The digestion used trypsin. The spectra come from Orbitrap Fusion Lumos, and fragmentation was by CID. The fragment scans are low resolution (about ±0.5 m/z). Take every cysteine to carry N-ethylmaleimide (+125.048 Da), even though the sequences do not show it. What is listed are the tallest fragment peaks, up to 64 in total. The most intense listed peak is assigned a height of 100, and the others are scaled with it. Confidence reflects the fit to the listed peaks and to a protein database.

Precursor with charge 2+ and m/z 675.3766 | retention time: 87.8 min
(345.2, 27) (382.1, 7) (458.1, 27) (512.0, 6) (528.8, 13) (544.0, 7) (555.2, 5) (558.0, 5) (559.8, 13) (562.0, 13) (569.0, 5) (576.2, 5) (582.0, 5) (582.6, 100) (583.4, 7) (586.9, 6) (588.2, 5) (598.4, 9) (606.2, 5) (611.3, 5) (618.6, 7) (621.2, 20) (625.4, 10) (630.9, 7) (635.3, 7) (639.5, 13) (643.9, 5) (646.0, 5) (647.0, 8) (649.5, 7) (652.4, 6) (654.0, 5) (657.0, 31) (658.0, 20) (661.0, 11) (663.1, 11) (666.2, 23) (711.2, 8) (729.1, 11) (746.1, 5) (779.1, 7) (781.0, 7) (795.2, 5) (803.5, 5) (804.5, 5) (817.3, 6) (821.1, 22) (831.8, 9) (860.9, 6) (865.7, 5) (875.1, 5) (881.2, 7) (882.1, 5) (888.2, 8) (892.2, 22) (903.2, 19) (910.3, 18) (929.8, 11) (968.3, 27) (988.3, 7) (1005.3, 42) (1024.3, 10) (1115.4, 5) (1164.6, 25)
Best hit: ANPVFSLYIPTK
Certainty: almost certain, 99%
Cleavages seen: 6 of 11
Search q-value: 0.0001
Order not fixed by the main ion series: A1-N2, P3-V4, S6-L7, P10-K12
Peak labels:
y3	345.2
b4	382.1
y4	458.1
b5-NH3	512.0
y10++	582.6
y5	621.2
prec-H2O++	666.2
b7-H2O	711.2
b7	729.1
y7	821.1
b8	892.2
y8	968.3
b9-NH3	988.3
b9	1005.3
y10	1164.6